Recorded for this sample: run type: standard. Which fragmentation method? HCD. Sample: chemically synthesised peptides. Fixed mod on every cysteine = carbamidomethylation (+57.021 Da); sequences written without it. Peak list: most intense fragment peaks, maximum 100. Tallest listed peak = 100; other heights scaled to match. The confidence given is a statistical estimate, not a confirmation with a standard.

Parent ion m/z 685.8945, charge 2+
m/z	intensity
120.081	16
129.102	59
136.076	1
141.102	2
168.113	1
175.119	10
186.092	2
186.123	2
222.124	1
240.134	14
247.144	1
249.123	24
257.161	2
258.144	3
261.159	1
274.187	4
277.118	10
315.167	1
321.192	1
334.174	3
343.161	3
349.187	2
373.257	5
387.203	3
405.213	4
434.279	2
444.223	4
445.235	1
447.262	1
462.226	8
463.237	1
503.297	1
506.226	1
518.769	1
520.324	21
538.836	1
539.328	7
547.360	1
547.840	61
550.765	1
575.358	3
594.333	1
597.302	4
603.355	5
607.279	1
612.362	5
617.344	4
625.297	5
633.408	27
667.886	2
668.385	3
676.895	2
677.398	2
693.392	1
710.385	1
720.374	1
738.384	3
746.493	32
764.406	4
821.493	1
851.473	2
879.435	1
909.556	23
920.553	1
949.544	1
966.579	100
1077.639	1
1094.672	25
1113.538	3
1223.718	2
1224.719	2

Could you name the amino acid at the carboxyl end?
The residue is arginine (R).

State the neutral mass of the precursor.
Result 1369.774 Da; calc: (m/z − 1.00728) × 2.

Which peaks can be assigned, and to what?
966.579 -> y8+, 547.840 -> y9++, 746.493 -> y6+, 633.408 -> y5+, 1094.672 -> y9+, 249.123 -> a2+, 909.556 -> y7+, 520.324 -> y4+, 120.081 -> Imm-F, 240.134 -> internal EK-H2O, 175.119 -> y1+, 277.118 -> b2+, 539.328 -> y9-NH3++, 373.257 -> y3+, 625.297 -> b5+, 612.362 -> y10++, 603.355 -> y10-H2O++, 597.302 -> a5+, 274.187 -> y2+, 444.223 -> b4-H2O+, 405.213 -> b3+, 738.384 -> b6+, 387.203 -> b3-H2O+, 258.144 -> internal EK, 334.174 -> internal GYL, 349.187 -> internal KGY, 257.161 -> y2-NH3+, 677.398 -> precursor-H2O++ isotope, 186.123 -> internal KG, 851.473 -> b7+, 1224.719 -> y10+ isotope, 1223.718 -> y10+, 676.895 -> precursor-H2O++, 710.385 -> a6+, 447.262 -> internal GYLI, 315.167 -> internal EKG, 247.144 -> internal FV, 503.297 -> y4-NH3+, 1077.639 -> y9-NH3+, 136.076 -> Imm-Y, 720.374 -> b6-H2O+, 949.544 -> y8-NH3+, 261.159 -> internal IF

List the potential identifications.
FEKGYLIFVVR (99%)

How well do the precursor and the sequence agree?
Against the calculated m/z of 685.8952, the error is -1.0 ppm.

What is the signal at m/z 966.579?
The signal at m/z 966.579 corresponds to y8+, namely the last 8 residues (GYLIFVVR), charge 1+.